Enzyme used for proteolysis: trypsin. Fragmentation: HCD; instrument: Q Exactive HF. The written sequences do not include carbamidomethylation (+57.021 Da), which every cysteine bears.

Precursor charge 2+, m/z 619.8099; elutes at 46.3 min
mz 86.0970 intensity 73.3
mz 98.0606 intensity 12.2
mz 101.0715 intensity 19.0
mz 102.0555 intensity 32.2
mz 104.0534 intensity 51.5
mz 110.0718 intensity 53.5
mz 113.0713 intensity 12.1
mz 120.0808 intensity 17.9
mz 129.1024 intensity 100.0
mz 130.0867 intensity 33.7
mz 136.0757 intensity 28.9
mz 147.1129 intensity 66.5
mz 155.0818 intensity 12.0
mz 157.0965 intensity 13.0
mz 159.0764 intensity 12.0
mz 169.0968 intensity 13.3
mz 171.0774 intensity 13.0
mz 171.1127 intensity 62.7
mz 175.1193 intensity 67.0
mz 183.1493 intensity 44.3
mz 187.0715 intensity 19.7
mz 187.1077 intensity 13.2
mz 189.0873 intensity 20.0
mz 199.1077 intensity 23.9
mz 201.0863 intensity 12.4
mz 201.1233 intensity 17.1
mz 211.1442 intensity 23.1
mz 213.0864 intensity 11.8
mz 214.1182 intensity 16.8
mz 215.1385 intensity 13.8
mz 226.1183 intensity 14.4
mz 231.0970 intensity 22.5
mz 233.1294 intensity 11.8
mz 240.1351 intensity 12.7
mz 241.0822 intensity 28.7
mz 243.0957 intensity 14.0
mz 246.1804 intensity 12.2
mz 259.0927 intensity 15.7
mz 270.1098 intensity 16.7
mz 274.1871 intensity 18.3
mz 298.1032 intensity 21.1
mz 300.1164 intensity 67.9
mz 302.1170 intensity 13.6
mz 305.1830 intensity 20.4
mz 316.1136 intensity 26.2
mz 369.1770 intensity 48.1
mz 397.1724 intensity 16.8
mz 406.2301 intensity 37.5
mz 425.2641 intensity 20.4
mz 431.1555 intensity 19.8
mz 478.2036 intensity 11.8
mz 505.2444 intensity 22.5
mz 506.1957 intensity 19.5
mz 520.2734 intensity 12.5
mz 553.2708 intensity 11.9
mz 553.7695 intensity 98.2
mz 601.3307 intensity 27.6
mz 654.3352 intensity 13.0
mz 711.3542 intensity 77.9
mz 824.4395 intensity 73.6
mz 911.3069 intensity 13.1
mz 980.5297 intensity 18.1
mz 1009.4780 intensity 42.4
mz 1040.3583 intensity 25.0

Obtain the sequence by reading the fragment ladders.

Precursor at m/z 619.8099 and 2+, hence neutral mass 1237.605 Da.

y ions in order from the C-terminus, measured from water plus a proton (19.018):
y1 175.1193: +156.1015 = R
y3 425.2641: +250.1448 = a gap that fits H + L/I (order open)
y5 654.3352: +229.0711 = a gap that fits D + N (order open)
y6 711.3542: +57.0190 = G
y7 824.4395: +113.0853 = L/I
y? 980.5297: +156.0902 = a gap that fits R, or G + V (order open)
Last y -> MH+ (whole peptide): 258.08 = maybe E + E

From the N-terminus, the b series, with one proton (1.007) as its origin:
b2 259.0927: +258.0854 = maybe E + E
b3 316.1136: +57.0209 = G

From b 316.1136, y 824.4395 and the neutral mass: 99.07 = V

Putting the steps together: [258.0854]GVLG[229.0711][250.1448]R. This is not a full sequence. I and L are not distinguished.

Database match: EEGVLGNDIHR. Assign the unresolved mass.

258.0854 = EE (calculated 258.085)
229.0711 = ND (calculated 229.070)
250.1448 = IH (calculated 250.143)
Peptide mass: 1237.605 Da (calculated).

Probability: 0.99
Matched peaks:
ion	m/z
imm. L/I	86.0970
a1	102.0555
imm. H	110.0718
y1	175.1193
a2	231.0970
b2-H2O	241.0822
b2	259.0927
b3-H2O	298.1032
b3	316.1136
b4-H2O	397.1724
y3	425.2641
y5	654.3352
y6	711.3542
y7	824.4395
y9	980.5297